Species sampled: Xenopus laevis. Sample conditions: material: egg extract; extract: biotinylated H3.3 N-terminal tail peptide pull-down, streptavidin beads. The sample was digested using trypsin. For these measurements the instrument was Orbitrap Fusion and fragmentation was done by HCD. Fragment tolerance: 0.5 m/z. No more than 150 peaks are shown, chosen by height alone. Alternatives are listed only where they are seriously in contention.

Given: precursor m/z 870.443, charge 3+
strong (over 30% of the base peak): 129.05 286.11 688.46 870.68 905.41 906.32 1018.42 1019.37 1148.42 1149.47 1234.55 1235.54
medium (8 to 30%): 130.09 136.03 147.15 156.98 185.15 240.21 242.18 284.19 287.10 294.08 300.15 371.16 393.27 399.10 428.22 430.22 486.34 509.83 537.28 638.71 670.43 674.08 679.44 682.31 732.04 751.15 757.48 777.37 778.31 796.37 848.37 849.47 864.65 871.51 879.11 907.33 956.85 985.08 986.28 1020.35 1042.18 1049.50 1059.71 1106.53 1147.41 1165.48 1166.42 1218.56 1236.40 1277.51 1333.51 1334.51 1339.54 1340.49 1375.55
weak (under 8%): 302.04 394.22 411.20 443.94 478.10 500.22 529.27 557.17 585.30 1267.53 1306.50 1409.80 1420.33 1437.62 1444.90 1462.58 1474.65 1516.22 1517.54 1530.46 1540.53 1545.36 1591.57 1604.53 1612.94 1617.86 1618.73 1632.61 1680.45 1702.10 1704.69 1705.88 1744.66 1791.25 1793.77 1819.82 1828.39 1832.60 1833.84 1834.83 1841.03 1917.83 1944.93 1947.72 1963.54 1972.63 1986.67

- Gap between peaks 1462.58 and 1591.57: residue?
  The residue mass of glutamate (E) is 129.04, which matches the gap of 128.99.

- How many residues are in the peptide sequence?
  A total of 25 residues.

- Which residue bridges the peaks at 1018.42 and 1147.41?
  A gap of 128.99 fits glutamate (E), residue mass 129.04.

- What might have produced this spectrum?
  - VGELKDDDFEKVSELGAGNGGVVFK | 99%

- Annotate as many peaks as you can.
  129.05 a2 or y1-H2O, 147.15 y1, 156.98 b2, 286.11 b3, 294.08 y2, 371.16 a4, 393.27 y3, 399.10 b4, 509.83 y11++, 638.71 b11++, 679.44 b12-H2O++, 688.46 b12++, 777.37 y8, 796.37 b14++ or y16++, 848.37 y9, 849.47 y9 13C, 864.65 prec-H2O+++, 905.41 y10, 906.32 y10 13C, 1018.42 y11, 1019.37 b9, 1020.35 b9 13C, 1042.18 y20++, 1059.71 b21++, 1106.53 y21++, 1147.41 y12, 1148.42 b10, 1149.47 b10 13C, 1218.56 y23-NH3++ or y23-H2O++, 1234.55 y13, 1333.51 y14, 1334.51 y14 13C, 1375.55 b12, 1462.58 b13, 1591.57 b14, 1704.69 b15, 1705.88 b15 13C

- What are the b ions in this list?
  b2, b3, b4, b9, b10, b11, b12, b13, b14, b15 and b21.

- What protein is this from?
  Dual specificity mitogen-activated protein kinase kinase 1 (map2k1, Q05116), residues 60 to 84 (shared; other genes: 1).

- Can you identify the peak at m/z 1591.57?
  The annotation at m/z 1591.57 is b14, which stands for the first 14 residues (VGELKDDDFEKVSE), charge 1+.

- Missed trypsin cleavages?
  2, namely after K5 and K11.